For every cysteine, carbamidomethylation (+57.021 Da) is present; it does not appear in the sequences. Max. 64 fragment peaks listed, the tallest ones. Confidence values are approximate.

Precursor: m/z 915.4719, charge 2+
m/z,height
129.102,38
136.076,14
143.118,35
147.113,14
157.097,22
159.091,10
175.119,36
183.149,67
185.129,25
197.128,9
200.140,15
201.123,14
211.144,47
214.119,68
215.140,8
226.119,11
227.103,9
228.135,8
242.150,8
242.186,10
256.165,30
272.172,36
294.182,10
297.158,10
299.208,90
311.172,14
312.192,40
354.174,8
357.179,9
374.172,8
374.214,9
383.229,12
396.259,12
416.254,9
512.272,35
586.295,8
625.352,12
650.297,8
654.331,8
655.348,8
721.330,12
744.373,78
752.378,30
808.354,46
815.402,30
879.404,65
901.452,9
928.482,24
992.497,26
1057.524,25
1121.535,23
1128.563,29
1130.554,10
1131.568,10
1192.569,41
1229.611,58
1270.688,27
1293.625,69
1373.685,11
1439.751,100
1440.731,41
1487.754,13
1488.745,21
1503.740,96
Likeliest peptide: VGGIPITAELASAM[Oxidation]EAQR, 90%
PTMs: oxidation on M14
Molecular formula: C77H132N22O27S
Intensity explained: 56%
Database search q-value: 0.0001
Protein: Lactate/malate dehydrogenase C-terminal domain-containing protein (PANT1444_LOCUS18925, A0A7S0NDM3)
Organism: Phaeocystis antarctica
Observed mass: 1828.929 Da
Order not fixed by the main ion series: V1-G2, P5-I6, M14-E15, A16-Q17
Marked peaks:
  1439.751 y14-CH4SO
  1503.740 y14
  1293.625 y12
  214.119 b3
  879.404 y8
  1229.611 y12-CH4SO
  808.354 y7
  1192.569 y11
  312.192 PIT internal
  129.102 a2
  175.119 y1
  512.272 PITAE internal
  815.402 y8-CH4SO
  752.378 y14++
  1128.563 y11-CH4SO
  992.497 y9
  1057.524 y10-CH4SO
  928.482 y9-CH4SO
  1121.535 y10
  157.097 b2
  721.330 y6
  383.229 PITA internal
  625.352 PITAEL internal
  294.182 PIT-H2O internal
  374.214 y3
  650.297 y5
  228.135 GGI internal
  586.295 y5-CH4SO

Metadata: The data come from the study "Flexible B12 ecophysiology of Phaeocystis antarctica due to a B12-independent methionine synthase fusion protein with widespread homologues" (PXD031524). Sample organism: Phaeocystis antarctica. Tryptic digests of culture proteins; trap and C18 reverse-phase nano-LC (140 min gradient) on a Q Exactive Orbitrap, data-dependent top-10 MS2, label-free. Cleavage enzyme: trypsin. Analysis was carried out on Q Exactive.